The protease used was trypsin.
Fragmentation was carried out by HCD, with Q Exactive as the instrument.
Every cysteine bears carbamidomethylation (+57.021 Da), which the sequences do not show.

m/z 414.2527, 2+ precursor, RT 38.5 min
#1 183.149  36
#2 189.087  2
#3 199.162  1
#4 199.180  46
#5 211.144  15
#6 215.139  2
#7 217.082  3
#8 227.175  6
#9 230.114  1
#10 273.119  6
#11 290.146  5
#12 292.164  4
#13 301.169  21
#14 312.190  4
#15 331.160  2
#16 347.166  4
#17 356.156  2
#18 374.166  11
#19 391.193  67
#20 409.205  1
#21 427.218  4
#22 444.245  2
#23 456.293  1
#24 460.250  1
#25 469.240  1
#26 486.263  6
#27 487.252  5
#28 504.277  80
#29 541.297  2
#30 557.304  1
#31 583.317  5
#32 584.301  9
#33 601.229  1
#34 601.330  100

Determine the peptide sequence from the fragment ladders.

In neutral form, the 2+ precursor at m/z 414.2527 has a mass of 826.491 Da.

The y series is read from the C-terminus and starts from water plus a proton (19.018):
y2 290.146: +271.128 = a gap that could be D + R
y3 391.193: +101.047 = T
y4 504.277: +113.084 = L/I
y5 601.330: +97.053 = P
Intact peptide (MH+) less the final y ion: 226.17 = a gap consistent with L/I + L/I

These singly charged ions give only part of the sequence: <226.17>PLT<271.128>. I and L are not distinguished.

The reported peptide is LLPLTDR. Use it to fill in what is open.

- LL: calculated 226.168, observed 226.17
- DR: calculated 271.128, observed 271.128
Whole peptide: calculated 826.491 Da, measured 826.491.

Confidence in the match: 99%
Fragment assignments:
601.330	y5
504.277	y4
391.193	y3
199.180	a2
183.149	internal LP-CO
301.169	y5++
211.144	internal LP
374.166	y3-NH3
584.301	y5-NH3
227.175	b2
273.119	y2-NH3
486.263	y4-H2O
487.252	y4-NH3
290.146	y2
583.317	y5-H2O
312.190	internal PLT
427.218	internal PLTD
292.164	y5-H2O++
217.082	internal TD
215.139	internal LT
189.087	internal TD-CO